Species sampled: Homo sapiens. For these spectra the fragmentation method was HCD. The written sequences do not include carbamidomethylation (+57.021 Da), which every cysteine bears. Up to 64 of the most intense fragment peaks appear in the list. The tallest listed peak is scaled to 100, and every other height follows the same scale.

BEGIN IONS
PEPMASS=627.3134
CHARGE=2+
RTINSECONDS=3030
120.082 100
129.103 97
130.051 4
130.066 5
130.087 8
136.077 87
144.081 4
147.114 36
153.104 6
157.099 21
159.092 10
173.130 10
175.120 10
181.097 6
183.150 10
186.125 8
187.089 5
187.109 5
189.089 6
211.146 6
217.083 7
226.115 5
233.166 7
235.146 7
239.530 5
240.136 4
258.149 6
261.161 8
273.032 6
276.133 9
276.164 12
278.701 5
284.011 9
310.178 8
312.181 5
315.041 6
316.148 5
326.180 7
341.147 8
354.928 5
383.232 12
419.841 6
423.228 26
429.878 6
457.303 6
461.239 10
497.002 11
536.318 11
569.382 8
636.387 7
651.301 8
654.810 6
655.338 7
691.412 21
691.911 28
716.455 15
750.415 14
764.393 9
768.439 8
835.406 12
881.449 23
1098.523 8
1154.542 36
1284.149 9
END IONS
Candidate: VGDTMDVLFEK (confidence 0.99)
Precursor error: +9.0 ppm
Share of listed intensity explained: 46%
Bond coverage: 7 of 10
Protein's organism: Homo sapiens
Measured neutral mass: 1252.612 Da
Assigned peaks:
120.082 → Imm-F
129.103 → a2
130.087 → y1-NH3
147.114 → y1
157.099 → b2
189.089 → internal-DT-CO
217.083 → internal-DT
233.166 → internal-LF-CO
258.149 → y2-H2O
261.161 → internal-LF
423.228 → y3
536.318 → y4
750.415 → y6
881.449 → y7
1154.542 → y10